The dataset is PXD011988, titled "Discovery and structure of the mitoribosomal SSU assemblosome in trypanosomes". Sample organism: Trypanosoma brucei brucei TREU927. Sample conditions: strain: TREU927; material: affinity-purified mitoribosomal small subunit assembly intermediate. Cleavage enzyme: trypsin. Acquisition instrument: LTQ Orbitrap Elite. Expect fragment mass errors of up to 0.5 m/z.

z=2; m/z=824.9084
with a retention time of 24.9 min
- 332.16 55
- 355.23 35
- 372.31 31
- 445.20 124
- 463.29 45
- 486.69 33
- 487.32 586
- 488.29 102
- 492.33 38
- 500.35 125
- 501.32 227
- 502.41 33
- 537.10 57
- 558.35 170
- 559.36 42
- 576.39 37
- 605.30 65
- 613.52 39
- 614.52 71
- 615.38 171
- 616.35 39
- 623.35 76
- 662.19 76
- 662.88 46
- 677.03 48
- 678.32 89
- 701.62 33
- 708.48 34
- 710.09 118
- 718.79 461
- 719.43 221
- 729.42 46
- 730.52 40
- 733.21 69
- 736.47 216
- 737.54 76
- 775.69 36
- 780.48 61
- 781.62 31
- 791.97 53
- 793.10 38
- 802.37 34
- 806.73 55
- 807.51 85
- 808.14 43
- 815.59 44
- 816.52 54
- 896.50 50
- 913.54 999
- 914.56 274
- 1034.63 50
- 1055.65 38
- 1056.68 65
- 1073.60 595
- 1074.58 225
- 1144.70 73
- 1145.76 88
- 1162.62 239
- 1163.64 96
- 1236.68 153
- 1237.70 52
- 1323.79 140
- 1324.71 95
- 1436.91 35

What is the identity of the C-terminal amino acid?
R (arginine).

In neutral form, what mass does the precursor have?
With 1.00728 as the proton mass, (m/z − 1.00728) × 2 = 1647.802 Da.

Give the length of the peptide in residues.
Residues: 15.

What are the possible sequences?
1. VIISYC[Carbamidomethyl]PSNGAPNTR (99%)

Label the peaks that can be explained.
m/z 487.32: y4
m/z 558.35: y5
m/z 615.38: y6
m/z 729.42: y7
m/z 913.54: y9
m/z 1073.60: y10
m/z 1236.68: y11
m/z 1323.79: y12
m/z 718.79: y13^2
m/z 576.39: b5
m/z 736.47: b6
m/z 1034.63: b9
m/z 1162.62: b11
m/z 372.31: y3-H2O
m/z 896.50: y9-NH3
m/z 1055.65: y10-H2O
m/z 710.09: y13-H2O^2
m/z 815.59: b7-H2O
m/z 1144.70: b11-H2O
m/z 1145.76: b11-NH3
m/z 708.48: a6
m/z 488.29: y4+i
m/z 616.35: y6+i
m/z 737.54: b6+i
m/z 914.56: y9+i
m/z 1163.64: b11+i
m/z 1237.70: y11+i
m/z 1324.71: y12+i

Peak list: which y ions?
y4, y5, y6, y7, y9, y10, y11, y12 and y13.

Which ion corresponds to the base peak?
m/z 913.54 = y9; the last 9 residues (PSNGAPNTR), charge 1+.

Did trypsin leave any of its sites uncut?
Zero missed sites.

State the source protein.
Large ribosomal subunit protein mL43 (Tb04.3I12.430, Q583E5), residues 12 to 26.